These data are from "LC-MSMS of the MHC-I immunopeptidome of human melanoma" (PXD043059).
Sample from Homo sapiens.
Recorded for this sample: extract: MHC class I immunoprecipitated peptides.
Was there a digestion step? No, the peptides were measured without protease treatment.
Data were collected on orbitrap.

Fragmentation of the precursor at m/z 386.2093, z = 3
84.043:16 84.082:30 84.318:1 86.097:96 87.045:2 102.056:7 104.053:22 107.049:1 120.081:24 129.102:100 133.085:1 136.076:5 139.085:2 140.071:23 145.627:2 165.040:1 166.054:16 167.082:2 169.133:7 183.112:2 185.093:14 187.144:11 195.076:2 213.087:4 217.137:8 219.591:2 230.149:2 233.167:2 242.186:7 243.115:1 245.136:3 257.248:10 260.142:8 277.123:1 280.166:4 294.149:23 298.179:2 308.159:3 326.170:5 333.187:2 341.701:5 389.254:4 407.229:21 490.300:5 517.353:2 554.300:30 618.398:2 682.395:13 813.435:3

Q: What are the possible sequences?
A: ETIMKFLKM[+15.9949]
Certainty: 99%

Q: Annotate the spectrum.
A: 86.097 = imm. L/I, 554.300 = y4, 84.082 = imm. K-NH3, 120.081 = imm. F, 294.149 = y2, 104.053 = imm. M, 407.229 = y3, 166.054 = y1, 84.043 = imm. E-H2O, 682.395 = y5, 260.142 = int MK, 102.056 = a1, 242.186 = int LK, 326.170 = b3-H2O, 341.701 = y5++, 490.300 = y4-CH4SO, 213.087 = b2-H2O, 389.254 = int KFL, 813.435 = y6, 618.398 = y5-CH4SO, 230.149 = y2-CH4SO, 517.353 = int KFLK, 333.187 = y5-NH3++, 277.123 = y2-NH3